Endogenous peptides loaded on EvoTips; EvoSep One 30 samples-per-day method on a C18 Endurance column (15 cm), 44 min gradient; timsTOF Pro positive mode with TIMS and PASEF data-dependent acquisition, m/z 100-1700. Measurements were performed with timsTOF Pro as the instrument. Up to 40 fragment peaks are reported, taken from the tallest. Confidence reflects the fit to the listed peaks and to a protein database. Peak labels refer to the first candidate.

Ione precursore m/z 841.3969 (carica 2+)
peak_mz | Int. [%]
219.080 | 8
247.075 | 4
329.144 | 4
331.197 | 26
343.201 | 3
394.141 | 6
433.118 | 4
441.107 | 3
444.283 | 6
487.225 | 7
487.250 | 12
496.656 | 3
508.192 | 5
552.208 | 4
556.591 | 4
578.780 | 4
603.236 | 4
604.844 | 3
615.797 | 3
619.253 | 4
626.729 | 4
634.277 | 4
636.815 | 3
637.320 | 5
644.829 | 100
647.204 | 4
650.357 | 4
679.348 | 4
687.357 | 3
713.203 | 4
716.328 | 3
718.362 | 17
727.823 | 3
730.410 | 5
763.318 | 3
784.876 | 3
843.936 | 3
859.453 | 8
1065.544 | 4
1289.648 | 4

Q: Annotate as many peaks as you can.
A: 331.20 y3 +PSK; 444.28 y4 +L; 730.41 y7 +TAN; 859.45 y8 +E; 644.83 y12²⁺; 718.36 y13²⁺ +F; 247.08 b2 +DM; 394.14 b3 +F; 619.25 b5 +PQ; 219.08 a2

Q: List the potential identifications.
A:
1. DMFPQGFETANLPSK (prob. 0.99)

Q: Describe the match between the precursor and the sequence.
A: Referenced to the computed m/z of 841.3982, the error is -1.5 ppm.

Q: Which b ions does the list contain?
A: b2, b3 and b5.

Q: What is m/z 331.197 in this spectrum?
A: That peak, m/z 331.197, is y3: the last 3 residues (PSK), charge 1+.